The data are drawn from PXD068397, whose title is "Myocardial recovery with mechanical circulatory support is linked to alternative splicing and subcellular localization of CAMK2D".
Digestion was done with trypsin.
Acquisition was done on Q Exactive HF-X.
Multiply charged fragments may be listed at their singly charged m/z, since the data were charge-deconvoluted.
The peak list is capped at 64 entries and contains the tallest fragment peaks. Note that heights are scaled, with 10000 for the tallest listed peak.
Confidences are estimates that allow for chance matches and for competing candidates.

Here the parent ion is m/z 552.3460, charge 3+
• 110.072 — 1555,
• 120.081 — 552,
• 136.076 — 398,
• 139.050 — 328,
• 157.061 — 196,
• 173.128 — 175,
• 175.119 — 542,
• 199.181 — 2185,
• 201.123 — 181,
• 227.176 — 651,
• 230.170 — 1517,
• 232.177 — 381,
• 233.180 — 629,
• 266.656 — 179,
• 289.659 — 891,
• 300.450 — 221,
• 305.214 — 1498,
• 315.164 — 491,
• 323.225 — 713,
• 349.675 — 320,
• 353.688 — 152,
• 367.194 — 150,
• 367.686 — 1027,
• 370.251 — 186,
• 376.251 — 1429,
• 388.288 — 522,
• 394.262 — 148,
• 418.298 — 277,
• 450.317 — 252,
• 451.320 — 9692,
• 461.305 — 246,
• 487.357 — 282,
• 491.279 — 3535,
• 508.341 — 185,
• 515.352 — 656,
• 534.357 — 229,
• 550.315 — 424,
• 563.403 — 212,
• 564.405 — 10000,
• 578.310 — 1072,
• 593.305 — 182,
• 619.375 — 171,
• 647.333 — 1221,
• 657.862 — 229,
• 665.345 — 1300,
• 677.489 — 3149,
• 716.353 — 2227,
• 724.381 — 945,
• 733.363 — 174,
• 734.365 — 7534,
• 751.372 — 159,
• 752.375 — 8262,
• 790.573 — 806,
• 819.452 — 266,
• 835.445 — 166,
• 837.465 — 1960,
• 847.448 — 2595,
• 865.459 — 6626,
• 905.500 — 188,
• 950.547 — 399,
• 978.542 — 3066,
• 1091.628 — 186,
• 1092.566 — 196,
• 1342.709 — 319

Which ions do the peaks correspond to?
173.128,int(SI-CO)
199.181,int(IL-CO)
201.123,int(SI)
227.176,int(IL)
305.214,cleaved tag
376.251,b1+
451.320,y1+
491.279,b2+
550.315,a3+
564.405,y2+
578.310,b3+
647.333,b4-H2O+
665.345,b4+
677.489,y3+
724.381,a5+
734.365,b5-H2O+
752.375,b5+
790.573,y4+
837.465,a6+
847.448,b6-H2O+
865.459,b6+
950.547,a7+
978.542,b7+
1091.628,b8+

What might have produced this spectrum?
{"[+304.2071]-ADSSSILIIK[+304.2071]": "very strong, 99%"}

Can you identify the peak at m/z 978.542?
Peak m/z 978.542 -> b7+: the first 7 residues (ADSSSIL), charge 1+.

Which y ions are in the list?
y1, y2, y3 and y4.